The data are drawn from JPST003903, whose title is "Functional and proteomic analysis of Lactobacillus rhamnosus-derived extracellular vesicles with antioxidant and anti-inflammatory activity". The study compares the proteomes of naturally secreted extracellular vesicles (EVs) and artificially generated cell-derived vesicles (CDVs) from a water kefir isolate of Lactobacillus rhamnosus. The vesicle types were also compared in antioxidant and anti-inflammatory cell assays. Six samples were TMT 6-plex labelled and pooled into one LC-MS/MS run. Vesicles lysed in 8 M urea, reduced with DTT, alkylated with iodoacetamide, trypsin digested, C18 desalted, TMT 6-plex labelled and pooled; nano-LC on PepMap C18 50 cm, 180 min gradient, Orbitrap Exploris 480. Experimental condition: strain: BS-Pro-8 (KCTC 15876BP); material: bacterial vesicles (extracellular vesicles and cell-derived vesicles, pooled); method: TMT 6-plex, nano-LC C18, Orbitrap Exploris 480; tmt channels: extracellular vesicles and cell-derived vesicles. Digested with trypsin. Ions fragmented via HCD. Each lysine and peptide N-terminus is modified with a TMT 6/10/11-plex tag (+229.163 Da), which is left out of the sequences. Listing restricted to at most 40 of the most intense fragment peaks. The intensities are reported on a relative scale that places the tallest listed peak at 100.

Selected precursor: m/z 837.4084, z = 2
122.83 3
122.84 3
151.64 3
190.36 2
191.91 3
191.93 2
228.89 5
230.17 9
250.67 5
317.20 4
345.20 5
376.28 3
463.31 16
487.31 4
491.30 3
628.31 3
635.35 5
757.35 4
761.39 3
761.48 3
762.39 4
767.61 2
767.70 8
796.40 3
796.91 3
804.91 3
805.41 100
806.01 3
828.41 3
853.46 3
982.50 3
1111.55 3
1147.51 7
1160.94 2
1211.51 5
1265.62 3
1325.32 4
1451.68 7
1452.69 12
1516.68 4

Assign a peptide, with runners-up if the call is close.
DM(+15.99)AEEFAGDSK
Reliability: 99%

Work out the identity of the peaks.
y1 = 376.28 | y2 = 463.31 | y4 = 635.35 | y6 = 853.46 | y7 = 982.50 | y8 = 1111.55 | b1 = 345.20 | b9 = 1211.51 | y10-CH4SO = 1265.62 | b4-CH4SO = 628.31 | b5-CH4SO = 757.35 | b9-CH4SO = 1147.51 | a1 = 317.20 | p-CH4SO++ = 805.41 | p-H2O++ = 828.41 | whole tag = 230.17